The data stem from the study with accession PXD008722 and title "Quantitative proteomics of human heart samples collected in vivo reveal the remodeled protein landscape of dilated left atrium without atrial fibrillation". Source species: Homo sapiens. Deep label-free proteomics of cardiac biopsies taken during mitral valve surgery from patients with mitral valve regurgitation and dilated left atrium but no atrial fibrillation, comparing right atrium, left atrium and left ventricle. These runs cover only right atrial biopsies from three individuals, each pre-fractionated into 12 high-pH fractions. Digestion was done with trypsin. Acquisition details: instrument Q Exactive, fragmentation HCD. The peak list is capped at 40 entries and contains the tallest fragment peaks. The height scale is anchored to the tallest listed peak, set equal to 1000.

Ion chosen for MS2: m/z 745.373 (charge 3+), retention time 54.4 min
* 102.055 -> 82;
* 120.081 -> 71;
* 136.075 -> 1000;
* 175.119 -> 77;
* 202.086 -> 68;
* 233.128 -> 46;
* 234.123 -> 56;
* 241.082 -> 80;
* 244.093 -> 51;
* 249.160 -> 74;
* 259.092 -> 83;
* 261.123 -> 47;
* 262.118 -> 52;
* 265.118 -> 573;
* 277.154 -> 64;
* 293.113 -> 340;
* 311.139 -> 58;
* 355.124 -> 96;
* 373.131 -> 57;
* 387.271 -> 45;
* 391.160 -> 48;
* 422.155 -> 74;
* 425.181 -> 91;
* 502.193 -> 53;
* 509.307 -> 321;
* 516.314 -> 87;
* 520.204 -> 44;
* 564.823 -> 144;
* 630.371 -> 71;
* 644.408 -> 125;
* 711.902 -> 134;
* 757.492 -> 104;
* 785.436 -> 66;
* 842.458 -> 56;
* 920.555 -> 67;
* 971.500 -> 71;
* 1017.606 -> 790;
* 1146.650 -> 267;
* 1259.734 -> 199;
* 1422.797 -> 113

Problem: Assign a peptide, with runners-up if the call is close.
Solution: YEEENFYLEPYLKEVIR
Match confidence: high, 99%

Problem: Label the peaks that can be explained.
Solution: 136.08: immonium Y, 1017.61: y8, 265.12: a2, 293.11: b2, 509.31: y8^2, 1146.65: y9, 1259.73: y10, 564.82: y9-18^2, 711.90: y11^2, 644.41: y5, 1422.80: y11, 757.49: y6, 425.18: internal NFY, 516.31: y4, 259.09: internal EE, 102.06: immonium E, 241.08: internal EE-18, 175.12: y1, 249.16: internal YL-28, 422.16: b3, 120.08: immonium F, 630.37: y10^2, 971.50: y15^2, 920.56: y7, 785.44: y12^2, 277.15: internal YL, 311.14: internal FY, 234.12: internal NF-28, 842.46: y13^2, 262.12: internal NF, 244.09: internal EN, 391.16: internal ENF, 261.12: internal PY, 233.13: internal PY-28, 387.27: y3, 520.20: internal EENF